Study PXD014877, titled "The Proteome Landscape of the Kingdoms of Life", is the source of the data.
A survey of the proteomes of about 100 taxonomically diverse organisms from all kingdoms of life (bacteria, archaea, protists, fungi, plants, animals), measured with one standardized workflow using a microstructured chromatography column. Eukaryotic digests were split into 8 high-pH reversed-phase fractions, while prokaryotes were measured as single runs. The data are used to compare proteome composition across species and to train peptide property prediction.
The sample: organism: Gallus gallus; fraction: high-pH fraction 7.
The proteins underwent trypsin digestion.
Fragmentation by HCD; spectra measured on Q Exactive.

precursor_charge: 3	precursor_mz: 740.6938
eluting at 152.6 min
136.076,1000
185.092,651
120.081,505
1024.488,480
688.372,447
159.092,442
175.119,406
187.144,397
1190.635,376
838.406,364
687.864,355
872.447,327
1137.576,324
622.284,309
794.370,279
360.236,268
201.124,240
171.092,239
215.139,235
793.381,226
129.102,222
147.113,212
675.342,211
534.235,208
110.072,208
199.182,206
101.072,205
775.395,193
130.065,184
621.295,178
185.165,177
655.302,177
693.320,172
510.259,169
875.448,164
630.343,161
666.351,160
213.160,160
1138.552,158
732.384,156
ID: ITDAYLDQYLWYEADK(cam)R
Match probability: 40%
Other candidates: another sequence or form (60%)
Peaks accounted for: y1 (175.119) | y2 (360.236) | y5 (675.342) | y6 (838.406) | y7 (1024.488) | y8 (1137.576) | b2 (215.139) | a2 (187.144) | imm Q (101.072) | imm Y (136.076) | imm W (159.092)